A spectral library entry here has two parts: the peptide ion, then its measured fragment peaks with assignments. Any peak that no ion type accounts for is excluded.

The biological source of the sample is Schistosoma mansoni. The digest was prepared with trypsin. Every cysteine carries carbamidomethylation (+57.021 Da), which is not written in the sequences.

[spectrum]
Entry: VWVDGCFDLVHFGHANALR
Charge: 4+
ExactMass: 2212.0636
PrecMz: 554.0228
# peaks
mass: 159.091 i: 38 assignment: immonium W
mass: 175.119 i: 40 assignment: y1
mass: 201.123 i: 34 assignment: internal DL-CO
mass: 229.117 i: 16 assignment: internal DL
mass: 258.160 i: 30 assignment: a2
mass: 285.134 i: 11 assignment: internal HF
mass: 286.156 i: 17 assignment: b2
mass: 288.203 i: 10 assignment: y2
mass: 333.087 i: 10 assignment: internal DGC
mass: 544.321 i: 18 assignment: y5
mass: 738.399 i: 57 assignment: y7
mass: 885.468 i: 69 assignment: y8
mass: 1022.526 i: 100 assignment: y9
mass: 1121.601 i: 16 assignment: y10
mass: 1349.702 i: 14 assignment: y12
Conf.: very high

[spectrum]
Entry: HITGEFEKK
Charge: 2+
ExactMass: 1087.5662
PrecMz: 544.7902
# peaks
mass: 84.045 i: 8 assignment: immonium E-H2O
mass: 84.081 i: 77 assignment: immonium K-NH3
mass: 86.097 i: 35 assignment: immonium L/I
mass: 102.055 i: 13 assignment: immonium E
mass: 110.072 i: 100 assignment: immonium H
mass: 120.081 i: 12 assignment: immonium F
mass: 129.102 i: 97 assignment: y1-H2O
mass: 130.086 i: 22 assignment: y1-NH3
mass: 147.113 i: 32 assignment: y1
mass: 223.155 i: 99 assignment: a2
mass: 251.150 i: 43 assignment: b2
mass: 275.206 i: 20 assignment: y2
mass: 288.119 i: 12 assignment: internal TGE
mass: 435.186 i: 7 assignment: internal TGEF
mass: 538.261 i: 9 assignment: b5
mass: 838.430 i: 29 assignment: y7
Conf.: very high

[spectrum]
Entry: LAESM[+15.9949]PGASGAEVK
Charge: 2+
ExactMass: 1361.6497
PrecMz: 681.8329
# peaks
mass: 102.055 i: 14 assignment: immonium E
mass: 129.102 i: 100 assignment: y1-H2O
mass: 130.086 i: 19 assignment: y1-NH3
mass: 147.112 i: 35 assignment: y1
mass: 157.133 i: 20 assignment: a2
mass: 185.128 i: 28 assignment: b2
mass: 216.098 i: 5 assignment: internal GAS
mass: 246.180 i: 9 assignment: y2
mass: 441.209 i: 6 assignment: internal PGASGA
mass: 503.282 i: 6 assignment: y5
mass: 590.318 i: 14 assignment: y6
mass: 815.426 i: 83 assignment: y9
Conf.: very high